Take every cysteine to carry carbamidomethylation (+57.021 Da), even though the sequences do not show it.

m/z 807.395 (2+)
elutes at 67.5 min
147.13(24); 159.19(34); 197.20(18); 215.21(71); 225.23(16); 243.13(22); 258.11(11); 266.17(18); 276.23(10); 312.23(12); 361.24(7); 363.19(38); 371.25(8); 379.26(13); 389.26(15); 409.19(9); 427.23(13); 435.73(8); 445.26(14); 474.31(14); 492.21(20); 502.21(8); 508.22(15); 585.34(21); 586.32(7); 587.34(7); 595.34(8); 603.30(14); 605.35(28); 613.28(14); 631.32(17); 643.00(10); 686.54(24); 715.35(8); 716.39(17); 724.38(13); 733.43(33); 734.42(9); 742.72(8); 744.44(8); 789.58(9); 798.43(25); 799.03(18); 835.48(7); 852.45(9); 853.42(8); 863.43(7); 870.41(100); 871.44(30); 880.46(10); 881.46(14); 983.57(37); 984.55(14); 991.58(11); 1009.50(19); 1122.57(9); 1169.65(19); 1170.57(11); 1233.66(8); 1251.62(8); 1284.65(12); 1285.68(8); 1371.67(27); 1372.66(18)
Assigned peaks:
y1	147.13
y2	276.23
y3	363.19
y4	492.21
y5	605.35
y6	733.43
y7	870.41
y7²⁺	435.73
y8	983.57
y9	1169.65
y9²⁺	585.34
y10	1284.65
y10²⁺	643.00
y11	1371.67
y11²⁺	686.54
b2	243.13
b4	445.26
b5	631.32
b6	744.44
b7	881.46
b8	1009.50
b9	1122.57
b10	1251.62
y2-H2O	258.11
y4-H2O	474.31
y6-H2O	715.35
y7-H2O	852.45
b2-H2O	225.23
b3-H2O	312.23
b4-H2O	427.23
b5-H2O	613.28
b7-H2O	863.43
b8-H2O	991.58
b10-H2O	1233.66
a2	215.21
a5	603.30
y6-NH3 or a6	716.39
p-H2O²⁺	798.43
immonium W	159.19
y6+i	734.42
y7+i	871.44
y8+i	984.55
y9+i	1170.57
y10+i	1285.68
y11+i	1372.66
Ranked matches: {"ELSDWIHQLESEK": "secure, 99%"}
Theoretical neutral mass: 1612.7733 Da; Intensity explained: 81%; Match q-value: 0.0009; Species: Homo sapiens; Neutral mass: 1612.775 Da; Peptide ends: one end was not made by the enzyme

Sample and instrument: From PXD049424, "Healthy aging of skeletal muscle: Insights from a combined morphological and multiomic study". The biological material was derived from Homo sapiens. The sample: material: skeletal muscle biopsy; clinical group: healthy (no neuromuscular disorder); extract: whole tissue protein lysate, tryptic digest. Digestion was done with trypsin. The measurements used Orbitrap Fusion Lumos as the mass spectrometer and HCD for fragmentation. Fragment m/z values are accurate only to about 0.5.